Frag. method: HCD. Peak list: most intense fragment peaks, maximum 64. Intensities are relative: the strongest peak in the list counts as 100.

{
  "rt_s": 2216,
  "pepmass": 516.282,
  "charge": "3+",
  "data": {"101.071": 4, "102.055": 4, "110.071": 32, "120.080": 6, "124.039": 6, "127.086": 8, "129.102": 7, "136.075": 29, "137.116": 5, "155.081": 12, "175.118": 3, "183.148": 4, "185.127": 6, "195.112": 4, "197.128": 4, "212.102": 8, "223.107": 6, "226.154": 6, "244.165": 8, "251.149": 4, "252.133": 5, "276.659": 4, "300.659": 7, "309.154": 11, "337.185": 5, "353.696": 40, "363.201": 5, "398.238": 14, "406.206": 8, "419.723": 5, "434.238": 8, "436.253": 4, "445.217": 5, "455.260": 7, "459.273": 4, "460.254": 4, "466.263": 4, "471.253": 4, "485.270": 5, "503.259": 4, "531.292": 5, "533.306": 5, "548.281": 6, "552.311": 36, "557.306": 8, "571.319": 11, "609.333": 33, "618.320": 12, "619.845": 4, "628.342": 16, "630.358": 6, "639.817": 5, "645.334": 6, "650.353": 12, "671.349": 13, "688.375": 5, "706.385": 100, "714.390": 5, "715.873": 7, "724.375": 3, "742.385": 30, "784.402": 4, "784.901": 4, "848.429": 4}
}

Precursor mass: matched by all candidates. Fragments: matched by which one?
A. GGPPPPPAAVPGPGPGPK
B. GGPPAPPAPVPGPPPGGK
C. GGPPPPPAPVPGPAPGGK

Final answer: A, GGPPPPPAAVPGPGPGPK. Counting the matched b and y ions gives 16 for A, 11 for B and 7 for C.

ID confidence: 0.99
Annotated peaks: y2 +PK = 244.165; y4 +PG = 398.238; y5 +G = 455.260; y6 +P = 552.311; y6++ = 276.659; y7 +G = 609.333; y8 +P = 706.385; y8++ = 353.696; y13++ = 571.319; y14++ +P = 619.845; b3 +GGP = 212.102; b4 +P = 309.154; b5 +P = 406.206; b6 +P = 503.259; b8 +PA = 671.349; b9 +A = 742.385; y1-H2O = 129.102; y2-H2O = 226.154; b9-H2O = 724.375; a9 = 714.390; int. GP-CO = 127.086; int. GP = 155.081; int. PP = 195.112; int. VP = 197.128; int. GPP = 252.133; int. PPAA = 337.185; int. PPPA = 363.201; int. PPPAA = 434.238; int. PPAAV = 436.253; int. PPPPA = 460.254; int. PPPPAA = 531.292; int. PPPAAV = 533.306; int. PPPPPA = 557.306